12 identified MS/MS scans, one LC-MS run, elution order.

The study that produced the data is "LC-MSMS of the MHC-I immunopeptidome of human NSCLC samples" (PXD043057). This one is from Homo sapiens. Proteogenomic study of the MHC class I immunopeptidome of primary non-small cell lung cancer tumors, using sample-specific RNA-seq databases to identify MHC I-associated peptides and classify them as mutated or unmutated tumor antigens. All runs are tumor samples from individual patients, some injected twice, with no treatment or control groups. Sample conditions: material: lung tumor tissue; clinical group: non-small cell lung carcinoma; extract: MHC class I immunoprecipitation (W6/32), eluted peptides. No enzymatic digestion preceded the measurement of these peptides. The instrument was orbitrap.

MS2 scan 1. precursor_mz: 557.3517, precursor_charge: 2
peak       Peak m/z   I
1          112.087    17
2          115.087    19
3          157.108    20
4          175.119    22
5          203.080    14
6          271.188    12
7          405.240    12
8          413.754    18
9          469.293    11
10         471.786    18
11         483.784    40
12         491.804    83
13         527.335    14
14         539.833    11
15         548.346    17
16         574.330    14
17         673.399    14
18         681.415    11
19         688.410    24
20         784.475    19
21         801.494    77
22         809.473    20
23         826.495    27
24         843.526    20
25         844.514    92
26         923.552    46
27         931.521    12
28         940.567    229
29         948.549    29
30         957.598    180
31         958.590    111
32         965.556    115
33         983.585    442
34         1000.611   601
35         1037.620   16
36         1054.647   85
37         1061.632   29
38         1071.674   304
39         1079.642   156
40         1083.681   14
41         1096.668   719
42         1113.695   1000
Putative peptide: RRKVSAQRL (very strong, 99%)
Mods: none
Formula: C46H88N20O12
Error: -0.2 ppm
Explained intensity: 36%
Cleavages seen: 6 of 8
Neutral mass: 1112.689 Da
Fragment matches: 1113.70 = prec, 940.57 = y8-NH3, 957.60 = y8, 491.80 = b8 2+, 801.49 = y7, 826.50 = b7, 809.47 = b7-NH3, 413.75 = b7 2+, 112.09 = imm R-NH3, 548.35 = prec-H2O 2+, 673.40 = y6, 574.33 = y5, 405.24 = b7-NH3 2+, 681.42 = b6-NH3

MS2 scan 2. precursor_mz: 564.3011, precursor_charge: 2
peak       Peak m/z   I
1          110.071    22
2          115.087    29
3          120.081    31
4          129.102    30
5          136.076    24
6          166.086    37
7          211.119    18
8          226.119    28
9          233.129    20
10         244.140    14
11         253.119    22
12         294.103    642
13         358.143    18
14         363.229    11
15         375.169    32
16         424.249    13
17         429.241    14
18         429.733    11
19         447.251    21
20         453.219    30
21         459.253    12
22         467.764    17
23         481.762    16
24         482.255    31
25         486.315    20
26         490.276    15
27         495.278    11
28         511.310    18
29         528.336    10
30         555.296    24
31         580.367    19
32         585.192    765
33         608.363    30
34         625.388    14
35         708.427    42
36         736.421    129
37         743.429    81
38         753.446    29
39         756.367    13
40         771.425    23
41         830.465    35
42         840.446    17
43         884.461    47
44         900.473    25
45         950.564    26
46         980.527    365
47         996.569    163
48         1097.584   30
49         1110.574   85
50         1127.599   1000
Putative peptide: SRKRPYSSF (strong, 90%)
Mods: none
Formula: C50H78N16O14
Error: -0.6 ppm
Explained intensity: 32%
Cleavages seen: 6 of 8
Neutral mass: 1126.588 Da
Fragment matches: 1127.60 = prec, 884.46 = y7, 166.09 = y1, 120.08 = imm F, 608.36 = b5-NH3, 136.08 = imm Y, 555.30 = prec-H2O 2+, 771.43 = b6-NH3, 253.12 = y2, 511.31 = b4-NH3, 481.76 = b8 2+, 625.39 = b5, 429.24 = b7-H2O 2+, 244.14 = b2, 756.37 = y6, 429.73 = b7-NH3 2+, 528.34 = b4

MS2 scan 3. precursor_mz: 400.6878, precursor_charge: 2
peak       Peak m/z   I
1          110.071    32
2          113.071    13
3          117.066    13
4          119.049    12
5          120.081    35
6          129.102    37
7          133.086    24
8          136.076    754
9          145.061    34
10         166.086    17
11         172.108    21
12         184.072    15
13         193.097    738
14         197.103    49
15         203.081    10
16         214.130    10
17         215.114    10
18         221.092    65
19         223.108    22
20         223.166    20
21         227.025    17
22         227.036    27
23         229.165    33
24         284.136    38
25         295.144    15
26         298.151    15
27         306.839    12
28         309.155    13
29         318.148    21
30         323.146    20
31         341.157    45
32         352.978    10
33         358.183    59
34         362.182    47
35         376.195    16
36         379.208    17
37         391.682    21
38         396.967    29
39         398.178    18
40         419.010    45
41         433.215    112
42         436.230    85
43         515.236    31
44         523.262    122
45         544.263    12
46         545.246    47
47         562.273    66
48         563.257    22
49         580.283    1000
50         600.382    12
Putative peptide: GYGSGRGF (very strong, 99%)
Mods: none
Formula: C35H49N11O11
Error: -0.3 ppm
Explained intensity: 80%
Cleavages seen: 6 of 7
Neutral mass: 799.361 Da
Fragment matches: 580.28 = y6, 136.08 = imm Y, 193.10 = a2, 523.26 = y5, 436.23 = y4, 562.27 = y6-H2O, 221.09 = b2, 358.18 = GSGR internal, 362.18 = y3-NH3, 120.08 = imm F, 145.06 = GS internal, 563.26 = y6-NH3, 223.11 = y2, 391.68 = prec-H2O 2+, 318.15 = b7 2+, 379.21 = y3, 166.09 = y1, 117.07 = GS-CO internal, 214.13 = GR internal, 203.08 = b2-H2O

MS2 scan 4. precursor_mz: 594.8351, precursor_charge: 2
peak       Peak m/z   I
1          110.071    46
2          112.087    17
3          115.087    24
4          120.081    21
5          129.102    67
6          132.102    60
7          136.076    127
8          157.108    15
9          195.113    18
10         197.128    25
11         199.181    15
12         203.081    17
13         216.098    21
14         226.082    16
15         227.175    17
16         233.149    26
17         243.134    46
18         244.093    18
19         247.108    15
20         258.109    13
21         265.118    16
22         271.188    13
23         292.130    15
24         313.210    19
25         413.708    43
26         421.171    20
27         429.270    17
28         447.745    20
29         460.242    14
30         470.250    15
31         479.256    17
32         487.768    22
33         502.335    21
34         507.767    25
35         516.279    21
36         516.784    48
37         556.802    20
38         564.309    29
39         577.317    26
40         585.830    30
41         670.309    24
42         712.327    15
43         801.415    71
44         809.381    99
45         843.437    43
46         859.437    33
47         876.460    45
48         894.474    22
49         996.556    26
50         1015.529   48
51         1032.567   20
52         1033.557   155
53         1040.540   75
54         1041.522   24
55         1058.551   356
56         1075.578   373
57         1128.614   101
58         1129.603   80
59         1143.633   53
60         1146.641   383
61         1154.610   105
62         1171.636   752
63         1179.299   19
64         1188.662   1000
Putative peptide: RRNMERLTL (strong, 90%)
Mods: none
Formula: C48H89N19O14S
Error: -0.1 ppm
Explained intensity: 31%
Cleavages seen: 6 of 8
Neutral mass: 1187.656 Da
Fragment matches: 1188.66 = prec, 1040.54 = b8-NH3, 132.10 = y1, 1015.53 = y8-NH3, 516.78 = y8 2+, 876.46 = y7, 413.71 = b6-NH3 2+, 843.44 = b6, 859.44 = y7-NH3, 585.83 = prec-H2O 2+, 233.15 = y2, 670.31 = b5-NH3, 502.34 = y4, 1032.57 = y8, 313.21 = b2, 112.09 = imm R-NH3, 470.25 = b7-NH3 2+

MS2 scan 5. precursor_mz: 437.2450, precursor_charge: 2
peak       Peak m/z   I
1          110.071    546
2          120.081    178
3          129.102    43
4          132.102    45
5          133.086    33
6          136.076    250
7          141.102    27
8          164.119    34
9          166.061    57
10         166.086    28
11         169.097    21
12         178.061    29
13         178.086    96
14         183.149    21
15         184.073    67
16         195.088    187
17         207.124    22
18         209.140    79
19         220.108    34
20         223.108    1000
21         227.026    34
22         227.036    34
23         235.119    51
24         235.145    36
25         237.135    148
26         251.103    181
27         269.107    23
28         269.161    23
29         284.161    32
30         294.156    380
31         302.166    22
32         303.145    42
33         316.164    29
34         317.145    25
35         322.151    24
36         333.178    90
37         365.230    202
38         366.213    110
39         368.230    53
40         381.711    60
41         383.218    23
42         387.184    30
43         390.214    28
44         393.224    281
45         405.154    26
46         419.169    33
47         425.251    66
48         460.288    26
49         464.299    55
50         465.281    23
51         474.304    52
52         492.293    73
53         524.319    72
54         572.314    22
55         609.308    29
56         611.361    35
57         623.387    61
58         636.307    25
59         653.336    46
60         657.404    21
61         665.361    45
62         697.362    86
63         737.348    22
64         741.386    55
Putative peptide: SYVVGHVL (very strong, 99%)
Mods: none
Formula: C41H64N10O11
Error: -0.2 ppm
Explained intensity: 59%
Cleavages seen: 5 of 7
Neutral mass: 872.475 Da
Fragment matches: 223.11 = a2, 110.07 = imm H, 294.16 = VGH internal, 393.22 = VVGH internal, 136.08 = imm Y, 195.09 = GH internal, 251.10 = b2, 237.14 = HV internal, 209.14 = HV-CO internal, 524.32 = y5, 425.25 = y4, 623.39 = y6, 368.23 = y3, 132.10 = y1

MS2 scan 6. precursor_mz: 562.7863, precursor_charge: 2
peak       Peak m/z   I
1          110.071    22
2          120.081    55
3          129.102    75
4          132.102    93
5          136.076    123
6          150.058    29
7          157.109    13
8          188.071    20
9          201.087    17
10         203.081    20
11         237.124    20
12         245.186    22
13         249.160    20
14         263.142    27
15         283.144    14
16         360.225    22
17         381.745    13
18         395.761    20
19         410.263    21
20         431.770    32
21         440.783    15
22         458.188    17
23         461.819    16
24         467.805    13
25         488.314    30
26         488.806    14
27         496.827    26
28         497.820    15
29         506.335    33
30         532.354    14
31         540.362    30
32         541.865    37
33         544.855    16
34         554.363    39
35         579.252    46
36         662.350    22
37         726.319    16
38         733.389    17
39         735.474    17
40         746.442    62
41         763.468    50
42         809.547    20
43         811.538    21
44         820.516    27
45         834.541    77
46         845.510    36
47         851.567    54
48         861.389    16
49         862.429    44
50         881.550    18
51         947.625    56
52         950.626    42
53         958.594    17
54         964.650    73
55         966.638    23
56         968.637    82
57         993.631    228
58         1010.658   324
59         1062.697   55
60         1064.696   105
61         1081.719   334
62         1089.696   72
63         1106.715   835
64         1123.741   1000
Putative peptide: KYIQEAEML (strong, 90%)
Mods: none
Formula: C50H81N11O16S
Error: -0.3 ppm
Explained intensity: 7%
Cleavages seen: 4 of 8
Neutral mass: 1123.558 Da
Fragment matches: 136.08 = imm Y, 132.10 = y1, 862.43 = b7, 263.14 = y2, 662.35 = b5, 733.39 = b6

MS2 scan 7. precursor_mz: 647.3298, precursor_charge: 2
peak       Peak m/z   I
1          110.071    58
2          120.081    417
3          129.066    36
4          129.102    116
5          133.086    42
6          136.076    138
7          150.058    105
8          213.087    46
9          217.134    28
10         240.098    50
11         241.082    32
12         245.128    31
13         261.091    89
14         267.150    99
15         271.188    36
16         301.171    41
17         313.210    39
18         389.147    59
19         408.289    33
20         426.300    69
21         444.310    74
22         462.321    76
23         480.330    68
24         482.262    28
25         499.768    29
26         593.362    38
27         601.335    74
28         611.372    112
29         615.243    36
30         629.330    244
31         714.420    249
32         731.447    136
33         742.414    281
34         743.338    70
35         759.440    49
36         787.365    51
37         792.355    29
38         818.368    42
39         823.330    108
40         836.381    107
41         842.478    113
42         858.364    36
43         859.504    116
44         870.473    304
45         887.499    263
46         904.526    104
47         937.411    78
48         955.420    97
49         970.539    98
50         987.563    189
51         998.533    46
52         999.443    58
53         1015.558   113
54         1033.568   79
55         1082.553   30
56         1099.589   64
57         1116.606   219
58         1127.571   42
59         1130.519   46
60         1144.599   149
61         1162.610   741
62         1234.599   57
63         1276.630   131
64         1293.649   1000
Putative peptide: RRWFIQQEM (very strong, 99%)
Mods: none
Formula: C58H88N18O14S
Error: +0.2 ppm
Explained intensity: 51%
Cleavages seen: 5 of 8
Neutral mass: 1292.645 Da
Fragment matches: 1293.65 = prec, 120.08 = imm F, 870.47 = b6-NH3, 742.41 = b5-NH3, 887.50 = b6, 629.33 = b4-NH3, 1116.61 = a8, 987.56 = a7, 1144.60 = b8, 731.45 = a5, 859.50 = a6, 1015.56 = b7, 150.06 = y1, 261.09 = y2-H2O, 389.15 = y3-H2O, 759.44 = b5, 998.53 = b7-NH3, 1127.57 = b8-NH3, 313.21 = b2, 499.77 = b7-NH3 2+, 482.26 = b3-NH3

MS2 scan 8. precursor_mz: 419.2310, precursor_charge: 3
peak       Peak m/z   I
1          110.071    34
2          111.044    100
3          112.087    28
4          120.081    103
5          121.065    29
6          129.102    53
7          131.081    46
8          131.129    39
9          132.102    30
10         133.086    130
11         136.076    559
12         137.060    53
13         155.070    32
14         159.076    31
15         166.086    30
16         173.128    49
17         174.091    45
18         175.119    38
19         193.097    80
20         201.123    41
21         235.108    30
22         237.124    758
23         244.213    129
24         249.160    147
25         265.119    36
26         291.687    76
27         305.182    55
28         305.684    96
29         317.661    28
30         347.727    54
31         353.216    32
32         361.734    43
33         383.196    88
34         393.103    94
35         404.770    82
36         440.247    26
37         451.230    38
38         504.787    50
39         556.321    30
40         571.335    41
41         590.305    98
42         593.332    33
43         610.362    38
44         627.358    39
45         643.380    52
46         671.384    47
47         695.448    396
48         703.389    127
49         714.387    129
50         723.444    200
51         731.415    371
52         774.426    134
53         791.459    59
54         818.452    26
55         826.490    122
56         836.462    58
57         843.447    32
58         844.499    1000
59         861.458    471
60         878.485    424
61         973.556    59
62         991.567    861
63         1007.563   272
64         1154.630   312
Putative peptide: TYISAIRERF (very strong, 99%)
Mods: none
Formula: C57H90N16O16
Error: -0.7 ppm
Explained intensity: 48%
Cleavages seen: 6 of 9
Neutral mass: 1254.671 Da
Fragment matches: 991.57 = y8, 237.12 = a2, 136.08 = imm Y, 861.46 = y7-NH3, 878.49 = y7, 1154.63 = y9, 774.43 = y6-NH3, 703.39 = y5-NH3, 120.08 = imm F, 590.31 = y4-NH3, 791.46 = y6, 973.56 = y8-H2O, 173.13 = IS-CO internal, 131.08 = SA-CO internal, 201.12 = IS internal, 451.23 = y3, 265.12 = b2, 159.08 = SA internal, 166.09 = y1, 112.09 = imm R-NH3

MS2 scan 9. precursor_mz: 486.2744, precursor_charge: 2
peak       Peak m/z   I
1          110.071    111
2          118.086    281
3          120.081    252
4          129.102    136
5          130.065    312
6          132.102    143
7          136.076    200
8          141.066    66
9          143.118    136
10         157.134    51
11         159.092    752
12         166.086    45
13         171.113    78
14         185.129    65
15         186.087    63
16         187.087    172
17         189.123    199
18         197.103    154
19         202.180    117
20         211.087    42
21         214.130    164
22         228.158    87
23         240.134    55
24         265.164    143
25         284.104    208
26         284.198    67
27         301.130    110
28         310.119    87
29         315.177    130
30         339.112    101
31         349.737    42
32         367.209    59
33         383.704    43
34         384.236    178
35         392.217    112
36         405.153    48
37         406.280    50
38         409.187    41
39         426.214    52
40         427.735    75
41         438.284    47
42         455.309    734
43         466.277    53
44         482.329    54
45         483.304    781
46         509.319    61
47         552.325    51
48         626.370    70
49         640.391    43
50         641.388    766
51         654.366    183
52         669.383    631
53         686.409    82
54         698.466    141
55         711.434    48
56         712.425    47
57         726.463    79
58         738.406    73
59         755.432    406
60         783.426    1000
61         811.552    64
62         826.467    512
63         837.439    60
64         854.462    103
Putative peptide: GRIGVWNAV (very strong, 99%)
Mods: none
Formula: C44H70N14O11
Error: -0.6 ppm
Explained intensity: 65%
Cleavages seen: 6 of 8
Neutral mass: 970.534 Da
Fragment matches: 783.43 = b7, 483.30 = b5, 641.39 = a6, 159.09 = imm W, 455.31 = a5, 669.38 = b6, 826.47 = a8, 755.43 = a7, 118.09 = y1, 189.12 = y2, 384.24 = b4, 214.13 = b2, 197.10 = b2-NH3, 392.22 = b7 2+, 301.13 = WN internal, 854.46 = b8, 171.11 = y2-H2O, 427.74 = b8 2+, 186.09 = NA internal, 837.44 = b8-NH3, 367.21 = b4-NH3, 466.28 = b5-NH3, 383.70 = b7-NH3 2+

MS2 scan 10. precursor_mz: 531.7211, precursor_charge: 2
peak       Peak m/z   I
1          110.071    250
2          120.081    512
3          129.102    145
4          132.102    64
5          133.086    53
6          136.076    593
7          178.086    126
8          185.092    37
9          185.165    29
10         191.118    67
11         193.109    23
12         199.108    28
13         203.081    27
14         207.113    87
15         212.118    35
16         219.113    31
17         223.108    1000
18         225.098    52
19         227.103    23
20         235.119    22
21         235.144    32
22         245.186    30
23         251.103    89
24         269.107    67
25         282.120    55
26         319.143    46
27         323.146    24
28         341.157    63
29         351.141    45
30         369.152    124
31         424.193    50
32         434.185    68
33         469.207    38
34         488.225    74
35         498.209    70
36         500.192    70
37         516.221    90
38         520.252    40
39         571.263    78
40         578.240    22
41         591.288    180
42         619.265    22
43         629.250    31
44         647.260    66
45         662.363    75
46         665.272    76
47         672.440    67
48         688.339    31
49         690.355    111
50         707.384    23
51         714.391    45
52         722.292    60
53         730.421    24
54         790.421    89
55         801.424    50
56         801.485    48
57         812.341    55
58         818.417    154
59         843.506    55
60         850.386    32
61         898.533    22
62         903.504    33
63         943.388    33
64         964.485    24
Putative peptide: SYFSGSHMF (very strong, 99%)
Mods: none
Formula: C49H63N11O14S
Error: -0.0 ppm
Explained intensity: 52%
Cleavages seen: 4 of 8
Neutral mass: 1061.428 Da
Fragment matches: 223.11 = a2, 136.08 = imm Y, 120.08 = imm F, 110.07 = imm H, 369.15 = SGSH internal, 251.10 = b2, 665.27 = y6, 434.19 = y3, 269.11 = HM internal, 647.26 = y6-H2O, 812.34 = y7, 282.12 = GSH internal, 225.10 = SH internal, 578.24 = y5

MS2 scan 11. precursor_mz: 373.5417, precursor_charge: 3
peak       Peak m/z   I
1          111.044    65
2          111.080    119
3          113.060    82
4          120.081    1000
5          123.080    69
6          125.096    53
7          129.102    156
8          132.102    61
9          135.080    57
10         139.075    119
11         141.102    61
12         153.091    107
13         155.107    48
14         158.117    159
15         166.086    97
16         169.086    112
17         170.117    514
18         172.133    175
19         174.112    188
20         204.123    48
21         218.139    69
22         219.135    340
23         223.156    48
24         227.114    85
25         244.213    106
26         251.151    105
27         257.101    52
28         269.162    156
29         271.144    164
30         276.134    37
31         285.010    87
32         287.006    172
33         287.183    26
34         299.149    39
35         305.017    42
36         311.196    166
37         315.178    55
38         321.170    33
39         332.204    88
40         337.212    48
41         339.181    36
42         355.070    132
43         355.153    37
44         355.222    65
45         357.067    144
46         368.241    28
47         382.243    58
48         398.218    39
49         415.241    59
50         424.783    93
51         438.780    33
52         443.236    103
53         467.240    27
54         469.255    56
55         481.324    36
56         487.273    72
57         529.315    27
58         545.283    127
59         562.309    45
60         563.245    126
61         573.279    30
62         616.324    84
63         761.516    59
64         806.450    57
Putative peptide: SRAQFFLHL (very strong, 99%)
Mods: none
Formula: C53H79N15O12
Error: +0.0 ppm
Explained intensity: 27%
Cleavages seen: 6 of 8
Neutral mass: 1117.603 Da
Fragment matches: 120.08 = imm F, 269.16 = y2, 251.15 = y2-H2O, 443.24 = b4, 227.11 = b2-NH3, 132.10 = y1, 415.24 = a4, 382.24 = y3, 315.18 = b3, 398.22 = FLH internal, 573.28 = b5-NH3, 529.32 = y4, 287.18 = a3

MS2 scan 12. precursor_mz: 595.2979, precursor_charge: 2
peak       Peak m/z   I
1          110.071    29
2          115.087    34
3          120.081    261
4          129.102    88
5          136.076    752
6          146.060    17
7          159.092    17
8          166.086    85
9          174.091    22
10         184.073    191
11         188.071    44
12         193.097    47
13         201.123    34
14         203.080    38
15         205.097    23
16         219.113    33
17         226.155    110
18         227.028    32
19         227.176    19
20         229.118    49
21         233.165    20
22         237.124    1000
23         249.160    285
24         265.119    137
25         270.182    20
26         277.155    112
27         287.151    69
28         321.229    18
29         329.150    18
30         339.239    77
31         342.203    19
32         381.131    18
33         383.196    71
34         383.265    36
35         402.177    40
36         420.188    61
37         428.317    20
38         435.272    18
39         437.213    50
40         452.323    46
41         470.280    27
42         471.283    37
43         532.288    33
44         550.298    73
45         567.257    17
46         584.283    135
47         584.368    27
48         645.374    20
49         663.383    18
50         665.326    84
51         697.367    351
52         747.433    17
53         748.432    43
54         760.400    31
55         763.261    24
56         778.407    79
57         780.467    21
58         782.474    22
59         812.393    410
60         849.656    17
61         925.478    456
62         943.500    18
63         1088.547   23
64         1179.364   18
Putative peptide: TYLDIFRDF (very strong, 99%)
Mods: none
Formula: C57H80N12O16
Error: -0.2 ppm
Explained intensity: 70%
Cleavages seen: 7 of 8
Neutral mass: 1188.581 Da
Fragment matches: 237.12 = a2, 136.08 = imm Y, 925.48 = y7, 812.39 = y6, 697.37 = y5, 249.16 = YL-CO internal, 120.08 = imm F, 265.12 = b2, 584.28 = y4, 277.16 = YL internal, 166.09 = y1, 420.19 = y3-NH3, 437.21 = y3, 229.12 = LD internal, 201.12 = LD-CO internal, 532.29 = DIFR internal, 1088.55 = y8, 342.20 = LDI internal, 567.26 = y4-NH3